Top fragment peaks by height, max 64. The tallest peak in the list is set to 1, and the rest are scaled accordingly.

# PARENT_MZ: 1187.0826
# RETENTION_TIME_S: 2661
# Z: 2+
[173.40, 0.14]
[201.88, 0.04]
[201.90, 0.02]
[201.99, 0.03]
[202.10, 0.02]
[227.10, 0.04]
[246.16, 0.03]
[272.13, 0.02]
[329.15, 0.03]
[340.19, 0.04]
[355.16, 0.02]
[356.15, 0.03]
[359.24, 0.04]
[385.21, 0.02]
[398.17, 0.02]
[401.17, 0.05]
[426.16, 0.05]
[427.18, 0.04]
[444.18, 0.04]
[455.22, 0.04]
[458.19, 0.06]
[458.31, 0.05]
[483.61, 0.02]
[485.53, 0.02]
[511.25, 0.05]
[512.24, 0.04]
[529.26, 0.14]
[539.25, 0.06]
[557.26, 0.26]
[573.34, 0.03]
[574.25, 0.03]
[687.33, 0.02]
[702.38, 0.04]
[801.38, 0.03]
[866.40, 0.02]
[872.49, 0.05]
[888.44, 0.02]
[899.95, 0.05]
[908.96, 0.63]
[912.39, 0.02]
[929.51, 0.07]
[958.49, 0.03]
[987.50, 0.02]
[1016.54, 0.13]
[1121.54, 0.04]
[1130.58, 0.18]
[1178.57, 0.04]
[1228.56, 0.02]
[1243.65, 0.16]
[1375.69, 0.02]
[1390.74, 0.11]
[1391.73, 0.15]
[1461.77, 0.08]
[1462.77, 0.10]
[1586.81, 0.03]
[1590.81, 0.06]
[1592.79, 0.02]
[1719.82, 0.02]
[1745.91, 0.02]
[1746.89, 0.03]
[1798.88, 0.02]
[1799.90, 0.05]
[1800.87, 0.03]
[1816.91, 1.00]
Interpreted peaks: y2 +AR = 246.16, y3 +L = 359.24, y4 +V = 458.31, y5 +D = 573.34, y6 +E = 702.38, y8 +GI = 872.49, y9 +G = 929.51, y10 +S = 1016.54, y11 +N = 1130.58, y13 +FL = 1390.74, y14 +A = 1461.77, y15 +Q[+0.9840] = 1590.81, y17 +PE = 1816.91, y17++ = 908.96, y18++ +V = 958.49, b4 = 401.17, b5 +G = 458.19, b6 +V = 557.26, b9 +PEQ[+0.9840] = 912.39, y17-NH3 = 1799.90, y17-H2O++ = 899.95, b6-H2O = 539.25, a6 = 529.26, parent-NH3++ = 1178.57, internal PE = 227.10, internal DGV = 272.13, internal PEQ[+0.9840] = 356.15, internal LDGV = 385.21, internal PEQ[+0.9840]A = 427.18, internal VPEQ[+0.9840] = 455.22, internal PEQ[+0.9840]AF = 574.25, internal PEQ[+0.9840]AFL = 687.33, y13 isotope = 1391.73, y14 isotope = 1462.77
Suggested sequence: GDLDGVPEQ[+0.9840]AFLNSGGIEDVLAR
P(correct): 0.98
Chemical formula: C102H161N27O38 | Calculated mass: 2372.1496 Da | Error: +0.4 ppm | Matched intensity: 77% | Protein match: ATP synthase subunit beta (atpD1, A0A0D8FYN2) | Position in protein: 454-476 | Order not shown by the fragments: G1-D4, P7-E8, F11-L12, G16-I17, A22-R23

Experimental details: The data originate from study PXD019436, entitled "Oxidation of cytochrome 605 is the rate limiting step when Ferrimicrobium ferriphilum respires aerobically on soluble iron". Organism(s): Ferrimicrobium acidiphilum DSM 19497. The sample: run type: fraction series; strain: DSM 19497; material: cells; fraction: basic reverse phase fraction 08. enzyme=trypsin. Precursors were fragmented using HCD; instrument: Orbitrap Fusion.